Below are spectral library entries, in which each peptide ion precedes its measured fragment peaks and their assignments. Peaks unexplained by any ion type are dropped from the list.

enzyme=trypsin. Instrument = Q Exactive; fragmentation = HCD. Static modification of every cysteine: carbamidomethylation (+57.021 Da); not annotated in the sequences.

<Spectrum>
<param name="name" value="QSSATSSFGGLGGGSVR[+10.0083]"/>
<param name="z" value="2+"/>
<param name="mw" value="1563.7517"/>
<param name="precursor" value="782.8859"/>
<productMz>101.072 185.128 216.099 458.186 542.294 769.418 773.879 774.378 916.482 1003.516 1090.535 1191.590 1262.653</productMz>
<relInt>19 33 73 58 32 85 79 100 87 31 68 61 25</relInt>
<ion>"a1" "y1" "b2" "b5-NH3" "y6" "y9" "precursor-H2O^2" "precursor-NH3^2" "y10" "y11" "y12" "y13" "y14"</ion>
</Spectrum>
ID confidence: very high, 99%

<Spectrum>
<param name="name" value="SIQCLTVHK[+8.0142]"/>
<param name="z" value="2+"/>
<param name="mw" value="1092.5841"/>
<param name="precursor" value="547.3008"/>
<productMz>101.072 110.072 137.117 155.127 173.129 197.129 201.124 215.139 274.176 292.187 391.252 438.238 438.730 492.307 765.417 875.465 876.448 893.469</productMz>
<relInt>23 17 32 17 100 7 17 9 11 20 4 12 16 11 15 4 10 9</relInt>
<ion>"immonium Q" "immonium H" "y1-H2O" "y1" "a2" "int LT-H2O" "b2" "int LT" "y2-H2O" "y2" "y3" "y7-H2O^2" "y7-NH3^2" "y4" "y6" "y7-H2O" "y7-NH3" "y7"</ion>
</Spectrum>
ID confidence: very high, 99%